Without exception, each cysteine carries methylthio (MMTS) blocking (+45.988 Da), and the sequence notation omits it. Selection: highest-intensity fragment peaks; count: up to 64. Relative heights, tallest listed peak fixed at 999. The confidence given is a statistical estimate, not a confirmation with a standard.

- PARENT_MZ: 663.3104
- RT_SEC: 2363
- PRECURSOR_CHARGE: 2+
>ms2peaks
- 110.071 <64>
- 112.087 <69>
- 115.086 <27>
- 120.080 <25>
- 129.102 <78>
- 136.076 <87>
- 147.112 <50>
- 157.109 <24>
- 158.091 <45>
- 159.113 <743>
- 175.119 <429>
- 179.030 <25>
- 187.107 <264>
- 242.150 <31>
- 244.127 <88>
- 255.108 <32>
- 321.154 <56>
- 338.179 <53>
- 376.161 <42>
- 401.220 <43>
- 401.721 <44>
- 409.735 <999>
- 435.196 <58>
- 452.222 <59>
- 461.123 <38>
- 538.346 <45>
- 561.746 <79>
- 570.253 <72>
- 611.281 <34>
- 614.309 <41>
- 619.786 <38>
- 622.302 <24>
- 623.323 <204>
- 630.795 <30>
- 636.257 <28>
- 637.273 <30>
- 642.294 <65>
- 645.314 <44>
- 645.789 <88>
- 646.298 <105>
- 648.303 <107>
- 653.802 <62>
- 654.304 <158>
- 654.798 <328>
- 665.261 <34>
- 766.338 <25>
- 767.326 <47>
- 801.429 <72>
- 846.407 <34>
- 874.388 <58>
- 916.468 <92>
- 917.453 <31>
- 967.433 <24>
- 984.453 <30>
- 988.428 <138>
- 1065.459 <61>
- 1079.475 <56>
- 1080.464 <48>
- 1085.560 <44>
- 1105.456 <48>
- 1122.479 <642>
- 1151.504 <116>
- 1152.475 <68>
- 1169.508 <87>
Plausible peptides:
1. SVGCDRPINYR: 99%
PTMs: only the fixed ones | Theoretical neutral mass: 1324.6016 Da | Explained intensity: 73% | Bonds covered: 7 of 10 | Protein's organism: Rattus norvegicus | Precursor neutral mass: 1324.606 Da
Peaks accounted for:
ion	m/z
y6++	409.735
a2+	159.113
y9-NH3+	1122.479
y1+	175.119
p-NH3++	654.798
b2+	187.107
p-H2O++	654.304
b9+	988.428
b10+	1151.504
y7-NH3+	916.468
b3+	244.127
Imm-Y	136.076
y9-NH3++	561.746
y6-NH3+	801.429
y9++	570.253
Imm-R-NH3	112.087
y8-NH3+	1065.459
y3+	452.222
y3-NH3+	435.196
b8+	874.388
y2-NH3+	321.154
y2+	338.179
y1-NH3+	158.091
y6-NH3++ iso1	401.721
y6-NH3++	401.220
y10++	619.786
y10-NH3++	611.281
y1-H2O+	157.109

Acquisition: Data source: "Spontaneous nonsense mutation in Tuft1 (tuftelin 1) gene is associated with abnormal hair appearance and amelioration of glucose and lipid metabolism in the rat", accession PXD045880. Sample origin: Rattus norvegicus. Sample conditions: strain: BXH6 recombinant inbred; material: liver; genotype: wild type. The digesting enzyme was trypsin. Recorded with HCD fragmentation (instrument: Orbitrap Exploris 480).